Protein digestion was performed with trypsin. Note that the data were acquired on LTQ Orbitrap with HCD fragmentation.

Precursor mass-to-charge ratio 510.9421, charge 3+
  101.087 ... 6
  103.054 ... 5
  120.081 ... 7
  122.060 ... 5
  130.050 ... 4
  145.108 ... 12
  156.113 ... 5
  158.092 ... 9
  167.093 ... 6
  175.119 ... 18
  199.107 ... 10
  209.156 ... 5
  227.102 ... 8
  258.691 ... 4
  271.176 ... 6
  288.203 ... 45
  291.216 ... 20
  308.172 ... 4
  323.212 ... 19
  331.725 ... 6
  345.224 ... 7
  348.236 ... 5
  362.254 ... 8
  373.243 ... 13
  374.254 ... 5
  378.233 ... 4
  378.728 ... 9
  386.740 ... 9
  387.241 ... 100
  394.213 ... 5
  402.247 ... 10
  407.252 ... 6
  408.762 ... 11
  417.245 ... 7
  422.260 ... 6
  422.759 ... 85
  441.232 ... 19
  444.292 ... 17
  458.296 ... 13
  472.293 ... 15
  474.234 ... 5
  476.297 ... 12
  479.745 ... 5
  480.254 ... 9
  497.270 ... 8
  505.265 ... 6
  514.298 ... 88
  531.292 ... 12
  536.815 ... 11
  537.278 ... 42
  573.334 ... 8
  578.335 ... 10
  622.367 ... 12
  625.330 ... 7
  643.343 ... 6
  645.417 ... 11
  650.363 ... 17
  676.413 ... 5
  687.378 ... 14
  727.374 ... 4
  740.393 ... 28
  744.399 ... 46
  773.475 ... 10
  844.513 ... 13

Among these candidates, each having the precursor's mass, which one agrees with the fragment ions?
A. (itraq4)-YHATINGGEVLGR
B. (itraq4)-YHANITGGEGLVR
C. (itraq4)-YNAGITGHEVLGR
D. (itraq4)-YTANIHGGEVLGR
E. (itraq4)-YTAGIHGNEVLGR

E, namely (itraq4)-YTAGIHGNEVLGR.

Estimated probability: 99%
Identified fragments:
ion	m/z
y1	175.119
y3	345.224
y4	444.292
y5	573.334
y6	687.378
y7	744.399
y8++	441.232
b1	308.172
b3	480.254
b4	537.278
b5	650.363
b6++	394.213
b8++	479.745
y1-NH3	158.092
y7-NH3	727.374
a5	622.367
precursor-NH3+++	505.265
whole tag	145.108